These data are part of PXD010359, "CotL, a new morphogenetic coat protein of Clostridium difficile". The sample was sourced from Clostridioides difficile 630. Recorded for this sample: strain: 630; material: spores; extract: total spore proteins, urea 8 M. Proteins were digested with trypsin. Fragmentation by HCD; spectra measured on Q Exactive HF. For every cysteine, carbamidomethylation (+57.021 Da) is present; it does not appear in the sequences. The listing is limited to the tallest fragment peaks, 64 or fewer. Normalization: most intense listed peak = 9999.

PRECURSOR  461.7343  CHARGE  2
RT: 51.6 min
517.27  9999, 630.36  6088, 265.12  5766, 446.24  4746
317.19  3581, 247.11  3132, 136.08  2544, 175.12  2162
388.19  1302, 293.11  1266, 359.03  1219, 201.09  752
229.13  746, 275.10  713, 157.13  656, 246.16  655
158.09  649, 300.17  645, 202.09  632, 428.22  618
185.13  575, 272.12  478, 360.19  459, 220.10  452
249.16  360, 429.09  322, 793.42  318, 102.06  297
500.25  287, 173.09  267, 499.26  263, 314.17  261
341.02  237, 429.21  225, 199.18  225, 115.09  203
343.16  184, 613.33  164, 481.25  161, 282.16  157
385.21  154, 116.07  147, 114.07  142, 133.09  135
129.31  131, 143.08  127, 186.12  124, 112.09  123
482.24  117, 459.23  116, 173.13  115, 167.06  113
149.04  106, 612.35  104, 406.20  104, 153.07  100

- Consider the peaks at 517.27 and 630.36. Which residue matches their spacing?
  A residue mass of 113.08, that of leucine or isoleucine (L/I), matches the observed gap of 113.09.

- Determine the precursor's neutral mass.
  Take the m/z, subtract 1.00728, multiply what remains by 2, and you get 921.454 Da.

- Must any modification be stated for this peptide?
  No, none to report.

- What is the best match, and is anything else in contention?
  EYLAEAAR, high, 99%

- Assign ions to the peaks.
    102.06 a1
  112.09 imm(R-NH3)
  115.09 internal AA-CO
  136.08 imm(Y)
  143.08 internal AA
  157.13 internal LA-CO
  158.09 y1-NH3
  173.09 internal AE-CO
  175.12 y1
  185.13 internal LA
  201.09 internal AE
  229.13 y2-NH3
  246.16 y2
  265.12 a2
  272.12 internal AEA
  275.10 b2-H2O
  293.11 b2
  300.17 y3-NH3
  314.17 internal LAE
  317.19 y3
  343.16 internal AEAA
  385.21 internal LAEA
  388.19 b3-H2O
  406.20 b3
  428.22 y4-H2O
  429.21 y4-NH3
  446.24 y4
  459.23 b4-H2O
  499.26 y5-H2O
  500.25 y5-NH3
  517.27 y5
  612.35 y6-H2O
  613.33 y6-NH3
  630.36 y6
  793.42 y7

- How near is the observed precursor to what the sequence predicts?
  Since the calculated m/z is 461.7351, the error works out to -1.7 ppm.

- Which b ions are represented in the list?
  b2 and b3.

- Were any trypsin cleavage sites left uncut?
  The peptide contains none.